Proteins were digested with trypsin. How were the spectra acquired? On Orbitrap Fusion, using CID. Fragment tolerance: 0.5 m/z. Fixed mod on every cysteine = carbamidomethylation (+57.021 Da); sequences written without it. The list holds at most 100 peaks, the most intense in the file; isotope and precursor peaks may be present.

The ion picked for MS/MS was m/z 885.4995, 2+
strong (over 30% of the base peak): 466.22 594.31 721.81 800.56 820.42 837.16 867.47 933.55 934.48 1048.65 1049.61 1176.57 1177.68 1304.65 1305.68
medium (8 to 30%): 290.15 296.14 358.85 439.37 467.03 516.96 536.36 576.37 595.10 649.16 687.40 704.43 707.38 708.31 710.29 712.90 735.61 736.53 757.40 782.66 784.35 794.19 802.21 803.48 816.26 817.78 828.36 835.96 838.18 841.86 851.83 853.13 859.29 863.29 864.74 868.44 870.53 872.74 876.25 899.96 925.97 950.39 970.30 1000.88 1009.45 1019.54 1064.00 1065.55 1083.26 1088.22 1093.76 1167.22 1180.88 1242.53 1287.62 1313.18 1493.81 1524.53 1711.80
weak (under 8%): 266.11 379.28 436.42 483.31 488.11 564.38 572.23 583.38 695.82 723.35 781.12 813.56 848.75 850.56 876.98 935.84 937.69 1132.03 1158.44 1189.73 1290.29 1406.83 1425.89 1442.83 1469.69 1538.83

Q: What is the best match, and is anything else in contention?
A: VASAHQKDLLLQYAGR [secure, 99%]

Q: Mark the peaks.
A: 466.22 is y4 or b5, 576.37 is b6-18 or y5-18, 594.31 is y5 or b6, 704.43 is b7-18, 707.38 is y6, 721.81 is y12^2, 800.56 is y14^2, 803.48 is y7-17, 820.42 is y7, 835.96 is y15^2, 933.55 is y8, 934.48 is y8+i, 950.39 is b9, 1048.65 is y9, 1049.61 is y9+i, 1176.57 is y10, 1177.68 is y10+i, 1287.62 is b12-17 or y11-17, 1304.65 is y11, 1305.68 is y11+i, 1538.83 is b14

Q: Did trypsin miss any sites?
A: It contains 1, located after K7.